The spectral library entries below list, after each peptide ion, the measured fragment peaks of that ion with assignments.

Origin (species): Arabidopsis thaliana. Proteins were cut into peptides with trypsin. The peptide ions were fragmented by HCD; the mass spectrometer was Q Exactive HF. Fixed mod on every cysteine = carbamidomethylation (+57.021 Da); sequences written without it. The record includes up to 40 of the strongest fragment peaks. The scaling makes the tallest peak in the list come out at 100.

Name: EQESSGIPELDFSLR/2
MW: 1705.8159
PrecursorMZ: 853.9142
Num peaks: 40
102.056 2 a1+
108.497 4
120.081 2 imm F
129.066 5
129.102 2
147.076 3
175.119 3 y1+
212.103 3
240.098 22 b2-H2O+
241.079 4 b2-NH3+
258.108 11 b2+
301.971 2
352.114 4
369.139 11 b3-H2O+
375.236 3 y3+
387.147 4 b3+
438.158 4
455.218 2
456.167 12 b4-H2O+
488.758 3 y8++
507.184 4
522.303 9 y4+
525.193 4
582.216 12
583.212 3
600.225 5 b6-H2O+
618.235 4 b6+
637.331 4 y5+
703.325 4 a7+
713.309 4 b7-H2O+
731.320 6 b7+
750.414 4 y6+
948.481 4
976.510 100 y8+
1089.588 4 y9+
1146.614 10 y10+
1194.546 3
1233.644 7 y11+
1320.682 8 y12+
1449.725 6 y13+
Reliability: high

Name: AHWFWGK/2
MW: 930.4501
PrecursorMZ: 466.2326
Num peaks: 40
110.072 28 imm H
119.049 4
120.081 5 imm F
129.102 25 y1-H2O+
130.065 9
130.086 13 y1-NH3+
136.076 44
136.087 12
147.113 17 y1+
159.092 21 imm W
164.082 5
166.061 20
175.119 11
181.108 34 a2+
186.124 6 y2-H2O+
192.077 35
204.134 27 y2+
209.103 100 b2+
244.107 4 int. WG
272.172 65
296.150 3 int. HW-CO
301.946 3
306.160 11 int. WF-CO
324.146 7 int. HW
334.155 18 int. WF
372.164 3
373.187 4 y3-NH3+
390.213 41 y3+
391.222 5
395.183 20 b3+
430.714 30 y6++
448.714 4
520.236 4 int. WFW
537.282 22 y4+
542.248 6 b4+
577.254 5 int. WFWG
593.269 4
704.303 4
723.361 49 y5+
964.425 7
Reliability: high